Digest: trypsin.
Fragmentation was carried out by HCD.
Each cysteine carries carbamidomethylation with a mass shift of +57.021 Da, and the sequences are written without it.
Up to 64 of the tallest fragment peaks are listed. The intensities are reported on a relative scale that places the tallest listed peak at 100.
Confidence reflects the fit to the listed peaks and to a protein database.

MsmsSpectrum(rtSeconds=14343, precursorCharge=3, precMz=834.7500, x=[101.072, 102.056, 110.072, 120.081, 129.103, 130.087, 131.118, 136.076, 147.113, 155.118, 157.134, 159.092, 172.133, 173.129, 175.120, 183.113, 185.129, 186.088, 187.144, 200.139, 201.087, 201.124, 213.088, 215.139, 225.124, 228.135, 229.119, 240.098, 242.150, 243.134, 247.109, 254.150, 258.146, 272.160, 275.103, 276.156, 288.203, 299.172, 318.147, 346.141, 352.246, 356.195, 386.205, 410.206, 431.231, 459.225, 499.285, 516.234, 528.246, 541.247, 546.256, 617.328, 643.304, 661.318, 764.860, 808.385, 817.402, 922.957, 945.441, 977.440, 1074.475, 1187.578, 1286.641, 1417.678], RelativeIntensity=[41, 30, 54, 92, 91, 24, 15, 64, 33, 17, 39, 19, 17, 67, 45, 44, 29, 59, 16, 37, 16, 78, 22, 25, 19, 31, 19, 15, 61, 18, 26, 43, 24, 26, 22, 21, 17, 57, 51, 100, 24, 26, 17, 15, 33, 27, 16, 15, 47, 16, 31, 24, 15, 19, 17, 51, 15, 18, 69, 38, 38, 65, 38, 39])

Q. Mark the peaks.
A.
- y1 +K, 147.113
- y2 +E, 276.156
- y5 +QQE, 661.318
- y6 +F, 808.385
- y7 +H, 945.441
- y9 +LE, 1187.578
- y10 +V, 1286.641
- y11 +M, 1417.678
- b2 +[Gln->pyro-Glu]-QY, 275.103
- b3 +A, 346.141
- b4 +L, 459.225
- b5 +S, 546.256
- y1-H2O, 129.103
- y1-NH3, 130.087
- y2-H2O, 258.146
- y4-NH3, 516.234
- y5-H2O, 643.304
- y12-NH3++, 764.860
- b5-H2O, 528.246
- a2, 247.109
- a3, 318.147
- a4, 431.231
- internal AL-CO, 157.134
- internal LS-CO, 173.129
- internal LS-H2O, 183.113
- internal AL, 185.129
- internal AN, 186.088
- internal NL-CO, 200.139
- internal LS, 201.124
- internal LE-CO, 215.139
- internal LE-H2O, 225.124
- internal NL, 228.135
- internal LQ, 242.150
- internal LE, 243.134
- internal ALS-H2O, 254.150
- internal ALS, 272.160
- internal LAN, 299.172
- internal NLQ, 356.195
- internal SLAN, 386.205
- Q immonium, 101.072
- E immonium, 102.056
- H immonium, 110.072
- F immonium, 120.081
- Y immonium, 136.076

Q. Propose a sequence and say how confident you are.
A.
1. [Gln->pyro-Glu]-QYALSLANLQMVLEHFQQEEK | almost certain, 99%